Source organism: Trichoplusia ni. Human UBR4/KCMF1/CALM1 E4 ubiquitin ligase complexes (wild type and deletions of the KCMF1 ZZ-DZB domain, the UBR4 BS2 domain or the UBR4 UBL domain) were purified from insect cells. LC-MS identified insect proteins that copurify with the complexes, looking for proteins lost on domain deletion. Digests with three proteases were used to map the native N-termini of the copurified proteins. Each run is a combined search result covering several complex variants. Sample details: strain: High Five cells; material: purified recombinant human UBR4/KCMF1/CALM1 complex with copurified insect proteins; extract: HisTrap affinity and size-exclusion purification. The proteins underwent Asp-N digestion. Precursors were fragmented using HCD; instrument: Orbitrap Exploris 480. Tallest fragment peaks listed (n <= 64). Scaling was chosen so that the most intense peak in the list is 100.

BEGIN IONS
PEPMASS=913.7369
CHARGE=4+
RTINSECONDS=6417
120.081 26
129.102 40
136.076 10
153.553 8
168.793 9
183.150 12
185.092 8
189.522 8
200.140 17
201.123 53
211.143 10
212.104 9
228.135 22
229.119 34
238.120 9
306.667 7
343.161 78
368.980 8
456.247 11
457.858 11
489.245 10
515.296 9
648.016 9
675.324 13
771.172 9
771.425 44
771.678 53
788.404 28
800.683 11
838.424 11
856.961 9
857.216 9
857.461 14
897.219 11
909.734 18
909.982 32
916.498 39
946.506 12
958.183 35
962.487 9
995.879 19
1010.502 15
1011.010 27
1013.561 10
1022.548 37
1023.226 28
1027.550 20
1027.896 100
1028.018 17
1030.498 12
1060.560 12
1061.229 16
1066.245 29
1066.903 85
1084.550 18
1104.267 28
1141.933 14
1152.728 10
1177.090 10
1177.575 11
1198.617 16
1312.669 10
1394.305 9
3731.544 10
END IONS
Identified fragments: 489.245 [y4] | 675.324 [y5 +W] | 788.404 [y6 +I] | 916.498 [y7 +K] | 515.296 [y8++ +I] | 1027.896 [y27+++] | 1066.245 [y28+++ +D] | 1141.933 [y30+++ +NL] | 229.119 [b2 +DL] | 343.161 [b3 +N] | 456.247 [b4 +L] | 1198.617 [b22++] | 201.123 [a2]
Peptide: DLNLDPLSNKEAVKRIVTGGC(+57.02)DNLIKIWREQG (0.90)
Calculated mass: 3650.9203 Da; Precursor mass error: -0.5 ppm; From protein: Protein SEC13 homolog (LOC113505023, A0A7E5WRE9); Location: 166-197; Observed mass: 3650.918 Da; Order taken from the database: D1-L2, P6-D22, N23-L24, R29-G32